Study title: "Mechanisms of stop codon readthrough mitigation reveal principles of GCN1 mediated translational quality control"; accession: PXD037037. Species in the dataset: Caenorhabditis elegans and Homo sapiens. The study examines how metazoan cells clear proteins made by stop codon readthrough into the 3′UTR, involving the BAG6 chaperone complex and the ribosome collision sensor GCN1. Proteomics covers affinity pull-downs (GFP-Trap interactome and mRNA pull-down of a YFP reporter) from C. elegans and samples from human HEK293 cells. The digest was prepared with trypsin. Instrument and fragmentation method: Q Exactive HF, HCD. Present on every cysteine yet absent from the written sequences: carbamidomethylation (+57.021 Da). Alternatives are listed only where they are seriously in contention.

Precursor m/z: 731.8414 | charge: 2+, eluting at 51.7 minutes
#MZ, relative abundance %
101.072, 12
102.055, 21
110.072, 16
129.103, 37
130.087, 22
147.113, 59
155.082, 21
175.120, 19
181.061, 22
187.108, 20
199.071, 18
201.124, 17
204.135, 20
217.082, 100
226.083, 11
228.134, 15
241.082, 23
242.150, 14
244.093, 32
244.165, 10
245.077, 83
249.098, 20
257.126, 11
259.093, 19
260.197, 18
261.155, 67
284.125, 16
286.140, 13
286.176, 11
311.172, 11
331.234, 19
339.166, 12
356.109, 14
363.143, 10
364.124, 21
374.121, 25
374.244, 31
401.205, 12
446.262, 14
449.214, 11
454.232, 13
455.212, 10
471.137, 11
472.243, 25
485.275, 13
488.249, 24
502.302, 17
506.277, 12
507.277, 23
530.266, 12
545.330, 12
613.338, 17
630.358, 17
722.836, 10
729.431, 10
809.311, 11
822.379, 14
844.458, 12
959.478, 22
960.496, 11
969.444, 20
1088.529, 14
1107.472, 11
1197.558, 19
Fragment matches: 101.072 a1 | 102.055 imm. E | 110.072 imm. H | 175.120 y1 | 249.098 b2-NH3 | 363.143 b3-H2O | 364.124 b3-NH3 | 530.266 y5 | 722.836 parent-H2O 2+ | 822.379 y7 | 969.444 y8 | 1197.558 y10
Potential peptides:
* QHDIFYESPNGR - 90%
PTMs: none
Bonds covered: 5 of 11
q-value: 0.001
Source protein: CYTH domain-containing protein (CELE_F35D11.4, Q20034)
Protein positions: 34-45
Taxon: Caenorhabditis elegans
Order taken from the database: Q1-H2, D3-I4, Y6-E7, S8-G11
Further peaks fit a co-eluting peptide: DEEEDDVQQLGGK (2+, m/z 731.32): 147.113 y1 | 204.135 y2 | 245.077 b2 | 261.155 y3 | 374.121 b3 | 374.244 y4 | 502.302 y5 | 630.358 y6 | 729.431 y7 | 844.458 y8 | 959.478 y9 | 1088.529 y10